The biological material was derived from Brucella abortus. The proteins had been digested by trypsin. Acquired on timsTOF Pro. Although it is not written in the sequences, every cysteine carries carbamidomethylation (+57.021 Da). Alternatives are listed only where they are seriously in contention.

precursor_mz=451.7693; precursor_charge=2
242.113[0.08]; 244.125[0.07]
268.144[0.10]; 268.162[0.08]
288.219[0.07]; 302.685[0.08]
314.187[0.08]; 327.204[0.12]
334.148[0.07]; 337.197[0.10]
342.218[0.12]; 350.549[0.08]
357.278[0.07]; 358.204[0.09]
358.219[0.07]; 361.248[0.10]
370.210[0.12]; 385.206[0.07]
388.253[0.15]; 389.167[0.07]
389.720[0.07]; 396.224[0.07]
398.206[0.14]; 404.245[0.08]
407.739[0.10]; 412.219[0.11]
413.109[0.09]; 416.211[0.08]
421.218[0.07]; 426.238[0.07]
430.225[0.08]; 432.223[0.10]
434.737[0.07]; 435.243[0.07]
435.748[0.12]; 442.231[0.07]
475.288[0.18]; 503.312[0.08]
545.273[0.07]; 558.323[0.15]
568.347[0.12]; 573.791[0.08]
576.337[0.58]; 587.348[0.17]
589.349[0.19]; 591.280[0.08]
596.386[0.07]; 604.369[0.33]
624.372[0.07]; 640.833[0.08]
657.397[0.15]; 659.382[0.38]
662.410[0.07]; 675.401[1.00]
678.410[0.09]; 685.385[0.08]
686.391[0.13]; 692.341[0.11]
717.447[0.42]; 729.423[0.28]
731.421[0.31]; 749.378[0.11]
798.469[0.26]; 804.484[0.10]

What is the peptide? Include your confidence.
NLVTSAGLK, 0.99

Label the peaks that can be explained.
675.401  y7
576.337  y6
475.288  y5
558.323  y6-H2O
388.253  y4
657.397  y7-H2O
327.204  b3

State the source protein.
Transcription elongation factor (BruAb1_0578, Q57EH7), residues 26 to 34.